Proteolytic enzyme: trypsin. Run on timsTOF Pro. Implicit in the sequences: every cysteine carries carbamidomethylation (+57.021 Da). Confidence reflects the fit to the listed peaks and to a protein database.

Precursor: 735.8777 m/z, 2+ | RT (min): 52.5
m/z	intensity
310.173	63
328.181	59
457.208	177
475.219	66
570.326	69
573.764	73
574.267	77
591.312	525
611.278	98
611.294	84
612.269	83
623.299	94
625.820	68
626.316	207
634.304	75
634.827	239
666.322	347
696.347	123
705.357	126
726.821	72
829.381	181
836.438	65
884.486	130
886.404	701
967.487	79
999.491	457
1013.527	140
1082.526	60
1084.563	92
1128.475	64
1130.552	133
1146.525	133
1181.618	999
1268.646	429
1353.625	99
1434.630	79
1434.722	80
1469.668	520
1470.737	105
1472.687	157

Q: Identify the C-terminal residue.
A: Lysine, symbol K.

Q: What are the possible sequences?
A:
1. TTSPAESQVFYLK | high, 99%

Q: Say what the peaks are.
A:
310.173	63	?
328.181	59	?
457.208	177	?
475.219	66	?
570.326	69	y4
573.764	73	?
574.267	77	?
591.312	525	y10++
611.278	98	?
611.294	84	?
612.269	83	?
623.299	94	?
625.820	68	y11-H2O++
626.316	207	y11-NH3++
634.304	75	?
634.827	239	y11++
666.322	347	?
696.347	123	?
705.357	126	?
726.821	72	?
829.381	181	?
836.438	65	?
884.486	130	y7
886.404	701	?
967.487	79	?
999.491	457	?
1013.527	140	y8
1082.526	60	?
1084.563	92	y9
1128.475	64	?
1130.552	133	?
1146.525	133	?
1181.618	999	y10
1268.646	429	y11
1353.625	99	?
1434.630	79	?
1434.722	80	?
1469.668	520	?
1470.737	105	precursor
1472.687	157	?